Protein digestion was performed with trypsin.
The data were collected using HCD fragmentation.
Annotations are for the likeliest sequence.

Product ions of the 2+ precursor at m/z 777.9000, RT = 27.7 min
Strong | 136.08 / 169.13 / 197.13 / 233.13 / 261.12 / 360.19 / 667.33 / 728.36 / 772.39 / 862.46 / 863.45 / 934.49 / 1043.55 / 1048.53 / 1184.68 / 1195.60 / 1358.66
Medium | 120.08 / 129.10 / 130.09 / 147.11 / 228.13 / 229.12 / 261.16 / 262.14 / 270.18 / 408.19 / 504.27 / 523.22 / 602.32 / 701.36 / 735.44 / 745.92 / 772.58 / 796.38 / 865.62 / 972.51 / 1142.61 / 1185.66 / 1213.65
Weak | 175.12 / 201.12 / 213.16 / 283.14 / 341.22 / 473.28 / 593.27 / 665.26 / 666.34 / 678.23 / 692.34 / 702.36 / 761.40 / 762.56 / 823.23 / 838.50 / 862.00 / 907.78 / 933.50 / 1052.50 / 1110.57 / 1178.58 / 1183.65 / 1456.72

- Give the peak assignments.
  147.11 → y(1)
262.14 → y(2)
504.27 → y(4)
667.33 → y(5)
863.45 → y(7)
934.49 → y(8)
1048.53 → y(9)
1195.60 → y(10)
1358.66 → y(11)
728.36 → y(12)++
197.13 → b(2)
360.19 → b(3)
692.34 → b(6)
129.10 → y(1)-H2O
130.09 → y(1)-NH3
1178.58 → y(10)-NH3
169.13 → a(2)
233.13 → int PY-CO
261.12 → int PY
283.14 → int NAP
408.19 → int PYF
473.28 → int PVYL
593.27 → int PYFNA
602.32 → int PVYLE
120.08 → F immonium
136.08 → Y immonium

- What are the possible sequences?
  VPYFNAPVYLEN[+0.9840]K
Assignment confidence: 99%

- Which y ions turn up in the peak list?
  y1, y2, y4, y5, y7, y8, y9, y10, y11 and y12.

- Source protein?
  H/ACA ribonucleoprotein complex subunit 1 (GAR1, Q9NY12), residues 95 to 107.

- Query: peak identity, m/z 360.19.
  The annotation at m/z 360.19 is b(3), which stands for the first 3 residues (VPY), charge 1+.

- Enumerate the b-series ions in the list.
  b2, b3 and b6.